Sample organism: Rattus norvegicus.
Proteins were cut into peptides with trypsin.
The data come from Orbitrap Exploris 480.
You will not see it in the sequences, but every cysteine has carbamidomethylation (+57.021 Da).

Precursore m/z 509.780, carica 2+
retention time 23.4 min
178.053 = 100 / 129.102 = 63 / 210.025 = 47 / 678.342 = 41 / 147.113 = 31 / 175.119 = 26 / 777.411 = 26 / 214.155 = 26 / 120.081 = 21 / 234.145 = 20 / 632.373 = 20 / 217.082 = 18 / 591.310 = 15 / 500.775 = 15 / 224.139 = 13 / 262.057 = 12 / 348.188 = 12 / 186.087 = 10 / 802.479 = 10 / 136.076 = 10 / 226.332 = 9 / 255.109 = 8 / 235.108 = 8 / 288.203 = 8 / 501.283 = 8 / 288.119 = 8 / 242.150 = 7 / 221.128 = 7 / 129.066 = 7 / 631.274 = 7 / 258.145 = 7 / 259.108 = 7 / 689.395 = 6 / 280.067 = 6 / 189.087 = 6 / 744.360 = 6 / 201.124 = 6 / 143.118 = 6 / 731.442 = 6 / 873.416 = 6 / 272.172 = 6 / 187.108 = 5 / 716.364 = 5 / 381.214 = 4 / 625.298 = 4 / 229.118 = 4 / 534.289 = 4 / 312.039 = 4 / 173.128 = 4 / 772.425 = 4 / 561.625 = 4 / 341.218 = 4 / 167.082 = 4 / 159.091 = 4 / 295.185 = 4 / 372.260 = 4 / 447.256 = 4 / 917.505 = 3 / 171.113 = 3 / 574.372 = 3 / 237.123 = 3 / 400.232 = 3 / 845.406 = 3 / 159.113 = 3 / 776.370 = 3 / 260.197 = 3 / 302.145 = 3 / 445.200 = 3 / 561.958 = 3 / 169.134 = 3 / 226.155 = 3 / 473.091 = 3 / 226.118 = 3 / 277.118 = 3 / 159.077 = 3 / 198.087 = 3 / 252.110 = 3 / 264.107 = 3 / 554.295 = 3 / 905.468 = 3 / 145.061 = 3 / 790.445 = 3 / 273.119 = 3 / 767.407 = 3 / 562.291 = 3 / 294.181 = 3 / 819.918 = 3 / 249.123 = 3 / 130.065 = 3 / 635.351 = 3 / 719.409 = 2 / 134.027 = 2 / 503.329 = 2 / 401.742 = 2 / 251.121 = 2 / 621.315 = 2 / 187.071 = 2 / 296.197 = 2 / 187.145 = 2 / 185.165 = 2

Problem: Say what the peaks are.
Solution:
y1: 147.113
y2: 234.145
y3: 348.188
y4: 447.256
y5: 534.289
y6: 591.310
y7: 678.342
y8: 777.411
b2: 242.150
b3: 341.218
y1-H2O: 129.102
b2-H2O: 224.139
b6-H2O: 554.295
b8-H2O: 767.407
a2: 214.155
parent-H2O²⁺: 500.775

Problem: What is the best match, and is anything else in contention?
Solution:
  QLVSGSVNSK [confident, 99%]